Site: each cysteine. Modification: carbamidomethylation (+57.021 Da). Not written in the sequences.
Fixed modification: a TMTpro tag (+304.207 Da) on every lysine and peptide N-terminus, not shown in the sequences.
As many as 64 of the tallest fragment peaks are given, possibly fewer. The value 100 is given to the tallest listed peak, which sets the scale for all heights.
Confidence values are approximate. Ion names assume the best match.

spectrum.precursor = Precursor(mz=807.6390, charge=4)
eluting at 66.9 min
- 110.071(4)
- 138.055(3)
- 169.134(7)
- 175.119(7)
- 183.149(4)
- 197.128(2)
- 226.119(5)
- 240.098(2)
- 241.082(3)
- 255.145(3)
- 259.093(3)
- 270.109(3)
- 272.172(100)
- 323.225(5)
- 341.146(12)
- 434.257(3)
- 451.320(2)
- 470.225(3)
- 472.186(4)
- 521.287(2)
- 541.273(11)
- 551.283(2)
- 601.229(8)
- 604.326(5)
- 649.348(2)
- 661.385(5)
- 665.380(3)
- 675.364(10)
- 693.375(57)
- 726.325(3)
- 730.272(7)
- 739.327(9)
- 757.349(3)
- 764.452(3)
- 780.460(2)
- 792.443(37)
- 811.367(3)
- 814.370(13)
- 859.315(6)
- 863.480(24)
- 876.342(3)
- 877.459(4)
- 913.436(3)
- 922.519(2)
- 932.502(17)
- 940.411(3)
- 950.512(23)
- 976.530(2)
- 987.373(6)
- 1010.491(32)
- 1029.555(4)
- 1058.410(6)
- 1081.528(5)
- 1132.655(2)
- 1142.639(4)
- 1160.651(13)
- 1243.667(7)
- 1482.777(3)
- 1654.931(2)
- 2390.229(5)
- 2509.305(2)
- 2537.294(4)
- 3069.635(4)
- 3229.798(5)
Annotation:
ion	m/z
y1 +R	175.119
y2 +P	272.172
y5 +PGD	541.273
y7 +SE	757.349
y8 +G	814.370
y9 +V	913.436
y10 +P	1010.491
y11 +A	1081.528
b1 +E	434.257
b2 +S	521.287
b4 +TA	693.375
b5 +V	792.443
b6 +A	863.480
b7 +S	950.512
b9 +PL	1160.651
y2-NH3	255.145
b3-H2O	604.326
b4-H2O	675.364
b7-H2O	932.502
b8-H2O	1029.555
b9-H2O	1142.639
b12-H2O	1482.777
a4	665.380
a5	764.452
a7	922.519
a9	1132.655
int. PV-CO	169.134
int. PV	197.128
int. PQ	226.119
int. EE-H2O	241.082
int. EE	259.093
int. PGD	270.109
int. PQD	341.146
int. PVGSE	470.225
int. PQDM	472.186
int. PLPQD	551.283
int. PQDME	601.229
int. PQDMEE	730.272
Proposed peptides:
1. ESTAVASPLPQDMEEEQAPVGSEPGDPR (0.99)
Elemental formula: C129[13C]7H216N34[15N]2O52S; Error: +0.3 ppm; Intensity explained: 81%; Bond coverage: 15 of 27; Residues the ladder does not order: T3-A4, P8-L9, P10-Q17, S22-E23, P24-D26

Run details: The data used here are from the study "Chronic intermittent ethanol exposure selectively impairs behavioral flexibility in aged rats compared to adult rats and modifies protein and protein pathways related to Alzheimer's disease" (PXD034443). Organism of origin: Rattus norvegicus. Conditions of this sample: material: hippocampus; time: aged (70 weeks old at start); tmt mix: ethanol gavage and water gavage rats; fraction: 3. The sample was digested using trypsin. The peptides were measured on Q Exactive HF.